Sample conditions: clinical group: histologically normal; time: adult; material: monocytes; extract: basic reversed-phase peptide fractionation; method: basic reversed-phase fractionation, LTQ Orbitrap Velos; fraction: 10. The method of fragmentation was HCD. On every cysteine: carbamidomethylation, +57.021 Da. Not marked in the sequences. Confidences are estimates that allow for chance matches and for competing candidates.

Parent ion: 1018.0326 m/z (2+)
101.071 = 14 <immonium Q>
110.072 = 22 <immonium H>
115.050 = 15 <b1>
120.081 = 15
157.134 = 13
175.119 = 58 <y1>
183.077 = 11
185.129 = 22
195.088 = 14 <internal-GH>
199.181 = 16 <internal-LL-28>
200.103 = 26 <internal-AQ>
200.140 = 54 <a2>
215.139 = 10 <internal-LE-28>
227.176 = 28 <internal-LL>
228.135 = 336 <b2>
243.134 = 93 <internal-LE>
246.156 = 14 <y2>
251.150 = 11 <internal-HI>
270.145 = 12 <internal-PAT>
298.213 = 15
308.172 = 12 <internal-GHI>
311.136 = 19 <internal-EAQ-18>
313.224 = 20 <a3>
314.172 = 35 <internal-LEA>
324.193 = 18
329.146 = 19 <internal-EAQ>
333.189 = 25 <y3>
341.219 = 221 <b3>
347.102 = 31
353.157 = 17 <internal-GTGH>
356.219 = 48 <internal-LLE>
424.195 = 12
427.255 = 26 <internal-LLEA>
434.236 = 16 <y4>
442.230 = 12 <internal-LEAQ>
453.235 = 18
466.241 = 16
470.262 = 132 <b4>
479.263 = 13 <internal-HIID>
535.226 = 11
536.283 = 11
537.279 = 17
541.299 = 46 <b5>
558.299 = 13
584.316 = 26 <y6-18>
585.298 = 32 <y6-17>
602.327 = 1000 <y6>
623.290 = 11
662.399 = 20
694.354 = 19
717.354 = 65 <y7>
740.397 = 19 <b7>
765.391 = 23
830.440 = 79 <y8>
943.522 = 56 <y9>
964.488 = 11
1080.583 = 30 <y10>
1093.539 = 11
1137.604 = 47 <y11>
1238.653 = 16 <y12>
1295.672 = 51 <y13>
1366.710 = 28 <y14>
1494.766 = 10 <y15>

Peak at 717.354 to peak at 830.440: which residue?
The spacing comes out at 113.086. That corresponds to leucine or isoleucine (L/I), residue mass 113.084.

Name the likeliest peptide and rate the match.
(+43.01)-ALLEAQAGTGHIIDPATSAR, probability 0.99

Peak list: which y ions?
y1, y2, y3, y4, y6, y7, y8, y9, y10, y11, y12, y13, y14 and y15.